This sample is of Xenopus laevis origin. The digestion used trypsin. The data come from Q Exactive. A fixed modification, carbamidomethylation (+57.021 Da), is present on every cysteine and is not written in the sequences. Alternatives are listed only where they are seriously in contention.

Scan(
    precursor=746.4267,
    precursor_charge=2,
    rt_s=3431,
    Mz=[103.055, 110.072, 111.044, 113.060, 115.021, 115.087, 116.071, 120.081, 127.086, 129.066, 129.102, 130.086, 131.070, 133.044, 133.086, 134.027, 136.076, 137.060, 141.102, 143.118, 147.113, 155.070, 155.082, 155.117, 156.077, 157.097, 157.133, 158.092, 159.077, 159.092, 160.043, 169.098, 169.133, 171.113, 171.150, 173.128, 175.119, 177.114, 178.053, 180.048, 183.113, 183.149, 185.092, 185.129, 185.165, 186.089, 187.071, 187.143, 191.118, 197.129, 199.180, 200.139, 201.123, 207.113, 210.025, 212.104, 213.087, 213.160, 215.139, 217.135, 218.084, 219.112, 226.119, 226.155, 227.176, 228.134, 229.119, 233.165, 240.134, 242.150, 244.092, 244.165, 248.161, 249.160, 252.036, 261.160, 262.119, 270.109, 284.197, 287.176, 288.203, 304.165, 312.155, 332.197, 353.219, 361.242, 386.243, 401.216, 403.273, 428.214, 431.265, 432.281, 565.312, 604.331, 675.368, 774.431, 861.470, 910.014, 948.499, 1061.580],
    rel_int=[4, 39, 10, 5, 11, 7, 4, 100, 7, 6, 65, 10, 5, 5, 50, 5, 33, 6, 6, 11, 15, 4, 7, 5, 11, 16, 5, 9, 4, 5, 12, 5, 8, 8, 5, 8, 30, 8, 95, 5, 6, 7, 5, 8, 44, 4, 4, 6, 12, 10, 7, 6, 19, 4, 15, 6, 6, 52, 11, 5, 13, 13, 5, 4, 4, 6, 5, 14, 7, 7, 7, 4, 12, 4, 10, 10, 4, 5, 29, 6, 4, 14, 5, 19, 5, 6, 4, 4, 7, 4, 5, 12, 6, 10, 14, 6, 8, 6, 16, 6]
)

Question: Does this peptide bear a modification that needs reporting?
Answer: None to report.

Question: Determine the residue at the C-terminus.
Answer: Lysine (K).

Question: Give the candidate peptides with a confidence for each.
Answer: VLAFLSSVAGDALTK
Assignment confidence: very high

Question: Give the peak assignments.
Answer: 120.08 is immonium F, 129.10 is y1-H2O, 130.09 is y1-NH3, 147.11 is y1, 185.17 is a2, 213.16 is b2, 228.13 is internal VAG, 244.09 is internal AGD, 248.16 is y2, 284.20 is b3, 332.20 is internal LAF, 361.24 is y3, 403.27 is a4, 431.27 is b4, 432.28 is y4, 604.33 is y6, 675.37 is y7, 774.43 is y8, 861.47 is y9, 948.50 is y10, 1061.58 is y11

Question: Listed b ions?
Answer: b2, b3 and b4.

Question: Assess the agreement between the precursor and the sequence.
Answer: The error is +2.9 ppm relative to the theoretical m/z of 746.4245.